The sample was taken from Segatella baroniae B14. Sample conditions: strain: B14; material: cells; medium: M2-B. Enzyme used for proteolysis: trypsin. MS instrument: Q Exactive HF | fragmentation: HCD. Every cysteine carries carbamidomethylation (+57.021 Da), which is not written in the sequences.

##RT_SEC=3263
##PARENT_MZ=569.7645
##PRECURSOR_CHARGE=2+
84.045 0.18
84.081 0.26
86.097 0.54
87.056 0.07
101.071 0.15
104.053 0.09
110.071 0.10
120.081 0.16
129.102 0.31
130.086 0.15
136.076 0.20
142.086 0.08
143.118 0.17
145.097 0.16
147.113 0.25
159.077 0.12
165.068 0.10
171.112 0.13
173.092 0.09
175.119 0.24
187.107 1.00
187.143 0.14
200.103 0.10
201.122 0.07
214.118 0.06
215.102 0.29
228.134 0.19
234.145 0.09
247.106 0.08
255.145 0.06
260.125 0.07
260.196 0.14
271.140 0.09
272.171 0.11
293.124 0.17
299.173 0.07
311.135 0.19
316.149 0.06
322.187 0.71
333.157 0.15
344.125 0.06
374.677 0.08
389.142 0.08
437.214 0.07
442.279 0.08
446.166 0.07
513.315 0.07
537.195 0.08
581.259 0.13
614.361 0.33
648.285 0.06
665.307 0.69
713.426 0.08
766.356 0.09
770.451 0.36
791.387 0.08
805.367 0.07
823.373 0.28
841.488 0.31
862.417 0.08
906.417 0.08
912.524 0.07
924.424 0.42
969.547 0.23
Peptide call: DVTGTPMDFR (99%)
Chemical formula: C48H75N13O17S
Monoisotopic mass: 1137.5125 Da
Mass error: +1.7 ppm
Explained intensity: 43%
Bond coverage: 7 of 9
Protein match: Aldose 1-epimerase (PBR_2553, D8DYQ8)
Annotated peaks: a2 (187.107), y2 (322.187), y5 (665.307), y8 (924.424), b2 (215.102), y7 (823.373), y1 (175.119), Imm-F (120.081), y5^2+ (333.157), int. TG (159.077), y6 (766.356), Imm-M (104.053), y6-H2O^2+ (374.677), y8-H2O (906.417), int. TGT (260.125), y7-H2O (805.367), y3 (437.214), int. VT (201.122), int. PMD (344.125), b3 (316.149), y5-NH3 (648.285)